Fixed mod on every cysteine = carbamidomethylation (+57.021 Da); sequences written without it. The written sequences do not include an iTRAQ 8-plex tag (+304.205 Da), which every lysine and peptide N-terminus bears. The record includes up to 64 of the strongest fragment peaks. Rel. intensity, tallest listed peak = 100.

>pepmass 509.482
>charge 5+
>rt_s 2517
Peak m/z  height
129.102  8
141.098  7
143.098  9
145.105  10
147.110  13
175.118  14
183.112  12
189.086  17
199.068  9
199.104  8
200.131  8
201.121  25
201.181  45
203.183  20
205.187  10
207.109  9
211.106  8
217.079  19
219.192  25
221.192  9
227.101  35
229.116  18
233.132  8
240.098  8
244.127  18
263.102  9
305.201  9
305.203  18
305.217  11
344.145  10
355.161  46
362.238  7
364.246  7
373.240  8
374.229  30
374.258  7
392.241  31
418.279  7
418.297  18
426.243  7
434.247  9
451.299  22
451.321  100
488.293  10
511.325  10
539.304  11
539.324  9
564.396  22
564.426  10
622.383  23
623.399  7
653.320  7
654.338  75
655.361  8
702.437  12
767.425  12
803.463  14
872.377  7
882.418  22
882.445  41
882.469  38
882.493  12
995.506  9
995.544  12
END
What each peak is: 344.145 [internal-DID]; 355.161 [internal-PEQ]; 364.246 [a1]; 392.241 [b1]; 451.321 [y1]; 511.325 [a2]; 539.304 [b2]; 564.396 [y2]; 654.338 [b3]; 767.425 [b4]; 882.445 [b5]; 995.544 [b6]
Sequence: SFDIDLPEQVSESDLIK
Reliability: firm, 99%
PTMs: only the fixed ones
Calculated mass: 2542.3628 Da
Share of listed intensity explained: 34%
Cleavages seen: 8 of 16
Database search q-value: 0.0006
Residues the ladder does not order: P7-L15

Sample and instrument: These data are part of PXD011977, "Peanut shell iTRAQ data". Organism of origin: Arachis hypogaea. The enzyme used for digestion was trypsin. MS used: TripleTOF 5600.